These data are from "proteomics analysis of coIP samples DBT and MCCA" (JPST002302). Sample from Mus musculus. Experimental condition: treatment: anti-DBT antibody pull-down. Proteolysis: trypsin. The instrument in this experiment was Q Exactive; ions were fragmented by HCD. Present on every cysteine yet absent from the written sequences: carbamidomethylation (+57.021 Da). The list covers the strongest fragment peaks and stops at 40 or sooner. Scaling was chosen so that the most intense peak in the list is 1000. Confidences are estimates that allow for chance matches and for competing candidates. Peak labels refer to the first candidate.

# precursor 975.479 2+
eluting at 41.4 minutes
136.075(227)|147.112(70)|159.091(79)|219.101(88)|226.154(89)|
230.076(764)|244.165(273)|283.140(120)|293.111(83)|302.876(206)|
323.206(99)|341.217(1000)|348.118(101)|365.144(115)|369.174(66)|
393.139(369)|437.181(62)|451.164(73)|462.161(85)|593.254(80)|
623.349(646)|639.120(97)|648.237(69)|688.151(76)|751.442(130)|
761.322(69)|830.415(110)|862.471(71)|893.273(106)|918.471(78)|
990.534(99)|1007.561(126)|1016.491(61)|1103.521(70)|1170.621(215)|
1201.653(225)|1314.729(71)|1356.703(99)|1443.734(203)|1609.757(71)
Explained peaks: 136.075 = immonium Y, 147.112 = y1, 159.091 = immonium W, 226.154 = y2-H2O, 244.165 = y2, 283.140 = int PGQ, 323.206 = y3-H2O, 341.217 = y3, 437.181 = int SWY, 623.349 = y6, 751.442 = y7, 862.471 = y8-NH3, 990.534 = y9-NH3, 1007.561 = y9, 1170.621 = y10, 1356.703 = y11, 1443.734 = y12
Proposed peptide: DDYLSWYQQKPGQPPK
Match probability: 0.90
PTMs: none
Molecular formula: C90H128N22O27
Calculated monoisotopic mass: 1948.9319 Da
Bonds covered: 9 of 15
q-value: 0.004
Neutral mass: 1948.943 Da
Residues the ladder does not order: D1-L4, P11-Q13